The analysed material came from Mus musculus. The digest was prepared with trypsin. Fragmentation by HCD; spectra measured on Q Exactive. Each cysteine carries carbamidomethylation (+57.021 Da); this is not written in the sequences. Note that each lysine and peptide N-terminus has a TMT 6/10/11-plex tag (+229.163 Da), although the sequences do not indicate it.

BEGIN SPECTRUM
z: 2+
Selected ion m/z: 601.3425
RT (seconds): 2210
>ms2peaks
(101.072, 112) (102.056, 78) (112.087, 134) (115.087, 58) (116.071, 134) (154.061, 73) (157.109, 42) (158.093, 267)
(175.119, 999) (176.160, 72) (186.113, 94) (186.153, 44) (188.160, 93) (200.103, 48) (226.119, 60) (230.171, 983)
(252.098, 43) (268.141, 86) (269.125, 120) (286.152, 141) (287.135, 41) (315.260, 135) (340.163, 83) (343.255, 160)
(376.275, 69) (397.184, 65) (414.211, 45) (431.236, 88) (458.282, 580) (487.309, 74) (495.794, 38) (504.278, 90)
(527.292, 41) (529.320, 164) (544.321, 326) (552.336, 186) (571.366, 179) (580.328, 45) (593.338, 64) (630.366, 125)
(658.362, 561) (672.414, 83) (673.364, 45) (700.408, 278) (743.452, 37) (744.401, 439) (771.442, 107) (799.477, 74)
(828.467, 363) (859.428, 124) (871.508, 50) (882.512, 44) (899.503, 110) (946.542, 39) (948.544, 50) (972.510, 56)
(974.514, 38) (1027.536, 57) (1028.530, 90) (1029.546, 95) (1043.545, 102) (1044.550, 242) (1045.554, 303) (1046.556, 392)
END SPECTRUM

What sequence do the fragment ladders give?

In neutral form, the 2+ precursor at m/z 601.3425 has a mass of 1200.670 Da.

Reading the y ions from the C-terminus, with water plus a proton (19.018) as the start:
y1 175.119: +156.101 = R
y ion 431.236: +256.117 = perhaps Q + Q
y ion 544.321: +113.085 = L/I
y ion 673.364: +129.043 = E
y ion 744.401: +71.037 = A
y ion 859.428: +115.027 = D
The whole peptide (MH+) lies 342.25 above the last y ion, matching L/I with the terminal +229.16

Start at 1.007 (a proton) and follow the b series from the N-terminus:
b1 343.255: +342.248 = L/I with the terminal +229.16
b2 458.282: +115.027 = D
b3 529.320: +71.038 = A
b4 658.362: +129.042 = E
b5 771.442: +113.080 = L/I
b6 828.467: +57.025 = G
b7 899.503: +71.036 = A
Going from the last b ion to the whole peptide (MH+ minus water): 284.16 = a gap (could be Q + R, in either order)

b 899.503 plus y 175.119 differs from the neutral mass plus two protons by 128.06 = Q

The assignment is LDAELGAQR, and calculation gives its mass as 1200.667 Da. The masses do not tell L from I, so that choice is not read from the ladders.

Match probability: 99%
Fragment assignments: 175.119: y1, 230.171: whole tag, 458.282: b2, 658.362: b4, 744.401: y7, 828.467: b6, 544.321: y5, 158.093: y1-NH3, 529.320: b3, 343.255: b1, 286.152: y2-NH3, 315.260: a1, 112.087: imm R-NH3, 630.366: a4, 859.428: y8, 101.072: imm Q, 899.503: b7, 771.442: b5, 431.236: y4, 102.056: imm E, 871.508: a7, 200.103: int. AQ, 414.211: y4-NH3, 673.364: y6, 157.109: y1-H2O, 527.292: y5-NH3, 743.452: a5